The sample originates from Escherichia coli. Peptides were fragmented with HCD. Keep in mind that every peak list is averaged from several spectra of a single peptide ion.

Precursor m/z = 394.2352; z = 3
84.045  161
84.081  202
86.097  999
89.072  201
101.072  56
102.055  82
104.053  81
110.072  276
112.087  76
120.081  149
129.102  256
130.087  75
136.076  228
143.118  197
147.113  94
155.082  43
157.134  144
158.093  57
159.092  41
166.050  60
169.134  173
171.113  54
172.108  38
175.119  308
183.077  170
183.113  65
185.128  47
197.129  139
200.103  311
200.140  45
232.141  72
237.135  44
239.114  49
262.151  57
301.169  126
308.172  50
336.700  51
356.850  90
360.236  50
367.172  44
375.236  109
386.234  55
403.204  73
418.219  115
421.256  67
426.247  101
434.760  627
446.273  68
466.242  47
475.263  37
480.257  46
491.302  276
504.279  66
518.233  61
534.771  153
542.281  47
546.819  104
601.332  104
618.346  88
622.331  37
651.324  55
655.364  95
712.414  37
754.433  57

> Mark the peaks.
immonium Q-NH3 = 84.05 | immonium L/I = 86.10 | immonium Q = 101.07 | immonium R-NH3 = 112.09 | y1-NH3 = 158.09 | PV-CO internal = 169.13 | a2 = 172.11 | y1 = 175.12 | b2-NH3 = 183.08 | PV internal = 197.13 | b2 = 200.10 | y5++ = 336.70 | y6++ = 386.23 | y7-NH3++ = 426.25 | y7++ = 434.76 | y8++ = 491.30 | y4-NH3 = 542.28 | y9-NH3++ = 546.82 | y5-NH3 = 655.36 | y6-NH3 = 754.43

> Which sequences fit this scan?
AQLPVLNNRR 99%

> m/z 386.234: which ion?
The peak at m/z 386.234 is assigned to y6++, which represents the last 6 residues (VLNNRR), charge 2+.

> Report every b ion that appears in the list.
b2.

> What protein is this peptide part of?
Putative protein YbeM (ybeM, P0DP64), residues 171 to 180.

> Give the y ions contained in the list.
y1, y5, y6, y7 and y8.